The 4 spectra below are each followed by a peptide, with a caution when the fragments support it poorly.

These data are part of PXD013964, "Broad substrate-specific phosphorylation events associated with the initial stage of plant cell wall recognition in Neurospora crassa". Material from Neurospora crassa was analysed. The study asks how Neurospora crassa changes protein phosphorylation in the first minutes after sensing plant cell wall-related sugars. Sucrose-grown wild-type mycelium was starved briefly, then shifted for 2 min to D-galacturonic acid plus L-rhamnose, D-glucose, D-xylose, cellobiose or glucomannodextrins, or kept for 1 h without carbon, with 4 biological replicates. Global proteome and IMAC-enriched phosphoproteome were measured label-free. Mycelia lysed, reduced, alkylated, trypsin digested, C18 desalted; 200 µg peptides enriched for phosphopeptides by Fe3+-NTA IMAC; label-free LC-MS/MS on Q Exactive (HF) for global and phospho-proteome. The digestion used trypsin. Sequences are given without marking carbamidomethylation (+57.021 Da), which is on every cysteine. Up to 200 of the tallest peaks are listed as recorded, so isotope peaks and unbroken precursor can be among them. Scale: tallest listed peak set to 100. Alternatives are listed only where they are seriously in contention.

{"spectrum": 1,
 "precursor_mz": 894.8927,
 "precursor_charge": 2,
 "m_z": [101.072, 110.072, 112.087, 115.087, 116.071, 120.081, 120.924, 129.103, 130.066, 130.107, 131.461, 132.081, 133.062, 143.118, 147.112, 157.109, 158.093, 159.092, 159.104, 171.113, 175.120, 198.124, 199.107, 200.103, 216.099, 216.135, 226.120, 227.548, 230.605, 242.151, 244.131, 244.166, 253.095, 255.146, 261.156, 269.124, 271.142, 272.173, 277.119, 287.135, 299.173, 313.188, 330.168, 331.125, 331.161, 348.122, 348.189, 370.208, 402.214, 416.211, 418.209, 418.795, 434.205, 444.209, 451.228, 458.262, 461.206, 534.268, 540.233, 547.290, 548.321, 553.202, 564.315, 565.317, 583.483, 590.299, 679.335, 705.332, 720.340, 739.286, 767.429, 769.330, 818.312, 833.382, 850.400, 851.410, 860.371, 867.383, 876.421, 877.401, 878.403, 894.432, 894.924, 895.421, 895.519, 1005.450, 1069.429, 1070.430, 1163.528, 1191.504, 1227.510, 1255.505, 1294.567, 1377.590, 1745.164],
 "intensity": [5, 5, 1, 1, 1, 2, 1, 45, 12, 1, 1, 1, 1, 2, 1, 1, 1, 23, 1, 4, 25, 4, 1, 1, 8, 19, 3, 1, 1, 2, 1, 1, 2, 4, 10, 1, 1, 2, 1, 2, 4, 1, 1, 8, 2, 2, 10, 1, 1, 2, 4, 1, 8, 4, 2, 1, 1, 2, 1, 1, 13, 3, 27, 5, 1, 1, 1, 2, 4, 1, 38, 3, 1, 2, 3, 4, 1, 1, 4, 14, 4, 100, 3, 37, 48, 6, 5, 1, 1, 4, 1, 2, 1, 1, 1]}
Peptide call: VAQAM(+15.99)HDQGDWWSKN
Estimated probability: 99%
Monoisotopic mass: 1787.7686 Da
Precursor mass error: +1.3 ppm
From protein: NADP-specific glutamate dehydrogenase (gdh, P00369)
Peak annotations:
* 133.062 = y1
* 261.156 = y2
* 348.189 = y3
* 534.268 = y4
* 720.340 = y5
* 171.113 = b2
* 299.173 = b3
* 370.208 = b4
* 769.330 = b7
* 1069.429 = b10
* 1255.505 = b11
* 244.131 = y2-NH3
* 331.161 = y3-NH3
* 705.332 = b7-CH4SO
* 1377.590 = b12-CH4SO
* 143.118 = a2
* 101.072 = imm. Q
* 110.072 = imm. H
* 159.092 = imm. W
* 1070.430 = b10 iso1

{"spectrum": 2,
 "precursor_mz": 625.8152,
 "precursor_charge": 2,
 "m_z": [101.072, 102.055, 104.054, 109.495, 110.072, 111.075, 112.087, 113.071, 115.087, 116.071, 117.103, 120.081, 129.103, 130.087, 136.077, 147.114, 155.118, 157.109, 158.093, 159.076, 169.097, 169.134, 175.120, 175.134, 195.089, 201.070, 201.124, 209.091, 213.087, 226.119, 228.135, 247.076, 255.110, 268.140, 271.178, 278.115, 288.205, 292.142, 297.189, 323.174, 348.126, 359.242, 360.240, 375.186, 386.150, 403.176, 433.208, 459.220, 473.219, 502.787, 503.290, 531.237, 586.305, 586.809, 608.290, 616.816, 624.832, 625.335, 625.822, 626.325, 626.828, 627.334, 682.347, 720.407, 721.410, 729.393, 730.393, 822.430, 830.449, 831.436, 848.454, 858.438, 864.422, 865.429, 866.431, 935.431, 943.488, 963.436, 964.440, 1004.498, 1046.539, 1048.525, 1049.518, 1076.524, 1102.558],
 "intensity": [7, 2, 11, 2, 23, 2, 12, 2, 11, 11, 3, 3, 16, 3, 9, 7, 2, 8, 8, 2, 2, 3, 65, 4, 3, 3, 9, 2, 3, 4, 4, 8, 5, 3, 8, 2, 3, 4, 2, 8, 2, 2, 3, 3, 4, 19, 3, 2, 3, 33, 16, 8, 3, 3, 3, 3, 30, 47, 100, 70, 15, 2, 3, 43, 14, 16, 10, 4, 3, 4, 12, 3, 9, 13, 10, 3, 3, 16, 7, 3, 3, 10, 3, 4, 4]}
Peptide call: MDRQPYTAIR
Estimated probability: 90%
Monoisotopic mass: 1249.6237 Da
Precursor mass error: -6.3 ppm
From protein: HTH La-type RNA-binding domain-containing protein (NCU02720, Q7SGC9)
Peak annotations:
* 175.120 = y1
* 288.205 = y2
* 359.242 = y3
* 720.407 = y6
* 502.787 = y8 2+
* 247.076 = b2
* 403.176 = b3
* 531.237 = b4
* 963.436 = b8
* 1076.524 = b9
* 157.109 = y1-H2O
* 158.093 = y1-NH3
* 271.178 = y2-NH3
* 830.449 = y7-H2O
* 831.436 = y7-NH3
* 386.150 = b3-NH3
* 473.219 = b8-H2O 2+
* 375.186 = a3
* 1048.525 = a9
* 616.816 = p-H2O 2+
* 625.822 = p 2+
* 226.119 = int QP
* 433.208 = int PYTA
* 101.072 = imm. Q
* 104.054 = imm. M
* 112.087 = imm. R-NH3
* 136.077 = imm. Y
* 503.290 = y8 2+ iso1
* 626.325 = p 2+ iso1
* 626.828 = p 2+ iso2
* 627.334 = p 2+ iso3
* 721.410 = y6 iso1
* 964.440 = b8 iso1

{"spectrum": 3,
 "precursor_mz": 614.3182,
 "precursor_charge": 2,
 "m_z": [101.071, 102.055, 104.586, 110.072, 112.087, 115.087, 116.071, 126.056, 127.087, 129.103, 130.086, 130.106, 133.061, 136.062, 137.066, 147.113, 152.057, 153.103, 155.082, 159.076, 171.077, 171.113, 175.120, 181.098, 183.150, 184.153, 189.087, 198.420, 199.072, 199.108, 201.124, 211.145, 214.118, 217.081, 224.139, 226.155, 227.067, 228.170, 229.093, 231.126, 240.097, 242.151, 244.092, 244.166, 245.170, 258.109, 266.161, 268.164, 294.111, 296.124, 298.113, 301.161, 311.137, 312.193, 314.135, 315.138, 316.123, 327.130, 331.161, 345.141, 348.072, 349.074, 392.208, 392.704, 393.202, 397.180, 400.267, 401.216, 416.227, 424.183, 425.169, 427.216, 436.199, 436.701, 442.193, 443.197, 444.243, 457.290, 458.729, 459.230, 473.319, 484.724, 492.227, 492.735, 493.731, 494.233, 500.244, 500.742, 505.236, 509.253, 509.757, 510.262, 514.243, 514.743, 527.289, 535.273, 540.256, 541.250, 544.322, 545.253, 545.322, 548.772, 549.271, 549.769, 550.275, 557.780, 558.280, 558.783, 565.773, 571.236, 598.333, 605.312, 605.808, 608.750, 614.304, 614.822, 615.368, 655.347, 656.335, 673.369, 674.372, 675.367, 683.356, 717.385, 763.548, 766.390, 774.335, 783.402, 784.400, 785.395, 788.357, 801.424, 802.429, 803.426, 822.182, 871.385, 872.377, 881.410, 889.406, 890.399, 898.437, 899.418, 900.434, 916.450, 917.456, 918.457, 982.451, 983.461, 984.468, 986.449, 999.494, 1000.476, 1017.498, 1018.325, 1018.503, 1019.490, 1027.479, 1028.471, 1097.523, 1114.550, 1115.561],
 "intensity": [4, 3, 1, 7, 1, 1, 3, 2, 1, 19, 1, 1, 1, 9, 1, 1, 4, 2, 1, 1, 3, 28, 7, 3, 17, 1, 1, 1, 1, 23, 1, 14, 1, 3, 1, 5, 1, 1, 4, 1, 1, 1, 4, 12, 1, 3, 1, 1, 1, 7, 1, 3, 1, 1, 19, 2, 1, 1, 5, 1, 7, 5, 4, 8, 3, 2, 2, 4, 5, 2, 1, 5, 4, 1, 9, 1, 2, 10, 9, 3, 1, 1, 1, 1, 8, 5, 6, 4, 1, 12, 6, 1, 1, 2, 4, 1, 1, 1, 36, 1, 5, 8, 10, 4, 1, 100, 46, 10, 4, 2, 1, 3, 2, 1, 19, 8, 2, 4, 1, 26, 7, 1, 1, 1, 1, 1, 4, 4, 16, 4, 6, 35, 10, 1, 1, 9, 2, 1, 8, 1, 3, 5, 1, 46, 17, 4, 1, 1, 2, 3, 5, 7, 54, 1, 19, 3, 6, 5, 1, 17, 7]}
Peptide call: IPTDQESGRPK
Estimated probability: 99%
Monoisotopic mass: 1226.6255 Da
Precursor mass error: -3.0 ppm
From protein: Nuclear localization sequence binding protein (NCU03092, Q7SCZ4)
Peak annotations:
* 147.113 = y1
* 244.166 = y2
* 400.267 = y3
* 457.290 = y4
* 544.322 = y5
* 673.369 = y6
* 801.424 = y7
* 401.216 = y7 2+
* 916.450 = y8
* 458.729 = y8 2+
* 1017.498 = y9
* 509.253 = y9 2+
* 1114.550 = y10
* 557.780 = y10 2+
* 211.145 = b2
* 312.193 = b3
* 427.216 = b4
* 984.468 = b9
* 129.103 = y1-H2O
* 130.086 = y1-NH3
* 226.155 = y2-H2O
* 656.335 = y6-NH3
* 784.400 = y7-NH3
* 392.208 = y7-H2O 2+
* 392.704 = y7-NH3 2+
* 898.437 = y8-H2O
* 899.418 = y8-NH3
* 999.494 = y9-H2O
* 1000.476 = y9-NH3
* 500.244 = y9-H2O 2+
* 1097.523 = y10-NH3
* 548.772 = y10-H2O 2+
* 549.271 = y10-NH3 2+
* 183.150 = a2
* 605.312 = p-H2O 2+
* 171.113 = int PT-CO
* 181.098 = int PT-H2O
* 189.087 = int TD-CO
* 199.072 = int TD-H2O
* 199.108 = int PT
* 217.081 = int TD
* 240.097 = int QE-H2O
* 244.092 = int DQ
* 258.109 = int QE
* 296.124 = int PTD-H2O
* 301.161 = int SGR
* 314.135 = int PTD
* 327.130 = int TDQ-H2O
* 345.141 = int TDQ
* 442.193 = int PTDQ
* 571.236 = int PTDQE
* 101.071 = imm. Q
* 102.055 = imm. E
* 112.087 = imm. R-NH3
* 130.106 = y1-H2O iso1
* 184.153 = a2 iso1
* 245.170 = y2 iso1
* 315.138 = int PTD iso1
* 393.202 = y7-NH3 2+ iso1
* 443.197 = int PTDQ iso1
* 459.230 = y8 2+ iso1
* 500.742 = y9-H2O 2+ iso1
* 509.757 = y9 2+ iso1
* 510.262 = y9 2+ iso2
* 545.322 = y5 iso1
* 549.769 = y10-NH3 2+ iso1
* 550.275 = y10-NH3 2+ iso2
* 558.280 = y10 2+ iso1
* 558.783 = y10 2+ iso2
* 605.808 = p-H2O 2+ iso1
* 674.372 = y6 iso1
* 802.429 = y7 iso1
* 803.426 = y7 iso2
* 917.456 = y8 iso1
* 918.457 = y8 iso2
* 1018.503 = y9 iso1
* 1115.561 = y10 iso1

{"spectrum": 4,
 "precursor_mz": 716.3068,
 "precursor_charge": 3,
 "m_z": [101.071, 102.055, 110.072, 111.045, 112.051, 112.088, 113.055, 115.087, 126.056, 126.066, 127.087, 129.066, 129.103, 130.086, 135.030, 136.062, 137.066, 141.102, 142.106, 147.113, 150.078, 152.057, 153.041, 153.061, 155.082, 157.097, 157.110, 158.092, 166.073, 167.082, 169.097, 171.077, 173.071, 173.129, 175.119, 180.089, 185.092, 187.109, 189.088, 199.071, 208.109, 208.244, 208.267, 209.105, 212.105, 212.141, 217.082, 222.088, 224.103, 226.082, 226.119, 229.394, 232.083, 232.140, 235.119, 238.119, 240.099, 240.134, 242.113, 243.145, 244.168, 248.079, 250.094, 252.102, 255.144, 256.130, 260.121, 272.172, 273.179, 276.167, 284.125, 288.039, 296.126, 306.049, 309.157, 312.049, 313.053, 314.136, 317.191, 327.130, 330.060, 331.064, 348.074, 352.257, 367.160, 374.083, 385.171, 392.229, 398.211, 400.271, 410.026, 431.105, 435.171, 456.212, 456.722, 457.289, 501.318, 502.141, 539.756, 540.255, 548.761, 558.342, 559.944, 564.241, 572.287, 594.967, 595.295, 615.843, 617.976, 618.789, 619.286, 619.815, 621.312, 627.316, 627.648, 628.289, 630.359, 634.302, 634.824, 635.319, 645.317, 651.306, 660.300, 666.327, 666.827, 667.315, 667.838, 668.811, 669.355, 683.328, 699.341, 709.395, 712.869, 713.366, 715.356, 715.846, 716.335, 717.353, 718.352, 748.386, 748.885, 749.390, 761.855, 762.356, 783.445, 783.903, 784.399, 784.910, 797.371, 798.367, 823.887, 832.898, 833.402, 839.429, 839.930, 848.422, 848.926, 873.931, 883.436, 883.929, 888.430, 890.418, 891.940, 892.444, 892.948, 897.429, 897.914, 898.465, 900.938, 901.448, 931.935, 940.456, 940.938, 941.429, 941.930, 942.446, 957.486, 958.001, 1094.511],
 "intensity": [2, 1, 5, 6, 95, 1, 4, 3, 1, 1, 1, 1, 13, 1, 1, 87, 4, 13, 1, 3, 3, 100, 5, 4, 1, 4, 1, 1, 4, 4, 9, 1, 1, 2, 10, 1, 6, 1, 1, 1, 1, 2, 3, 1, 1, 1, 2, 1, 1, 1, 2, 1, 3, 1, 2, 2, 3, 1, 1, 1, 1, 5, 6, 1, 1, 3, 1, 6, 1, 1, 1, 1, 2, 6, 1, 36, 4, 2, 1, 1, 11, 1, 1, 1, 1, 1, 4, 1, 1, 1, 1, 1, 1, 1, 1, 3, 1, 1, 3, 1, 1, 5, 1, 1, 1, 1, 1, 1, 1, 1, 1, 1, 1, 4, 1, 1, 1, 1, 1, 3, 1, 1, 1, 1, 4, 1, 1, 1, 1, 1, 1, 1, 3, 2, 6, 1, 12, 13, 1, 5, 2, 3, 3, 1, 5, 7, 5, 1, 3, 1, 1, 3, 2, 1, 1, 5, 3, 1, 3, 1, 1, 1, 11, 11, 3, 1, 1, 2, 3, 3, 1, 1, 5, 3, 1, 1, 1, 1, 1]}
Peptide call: APSEAAS(+79.97)VRSDDGS(+79.97)VTGKPR
Estimated probability: 40%
Other contenders: APSEAASVRS(+79.97)DDGS(+79.97)VTGKPR, probability 40%
The doubt is over which residue is modified.
Peak annotations (best match):
* 175.119 = y1
* 272.172 = y2
* 400.271 = y3
* 457.289 = y4
* 558.342 = y5
* 169.097 = b2
* 256.130 = b3
* 385.171 = b4
* 456.212 = b5
* 157.110 = y1-H2O
* 158.092 = y1-NH3
* 255.144 = y2-NH3
* 783.445 = y8-H3PO4
* 392.229 = y8-H3PO4 2+
* 898.465 = y9-H3PO4
* 668.811 = y12-H2O 2+
* 761.855 = y14-H3PO4 2+
* 797.371 = y15-H3PO4 2+
* 832.898 = y16-H3PO4 2+
* 940.938 = y18-H3PO4 2+
* 238.119 = b3-H2O
* 367.160 = b4-H2O
* 141.102 = a2
* 102.055 = imm. E
* 112.088 = imm. R-NH3
* 142.106 = a2 iso1
* 762.356 = y14-H3PO4 2+ iso1
* 833.402 = y16-H3PO4 2+ iso1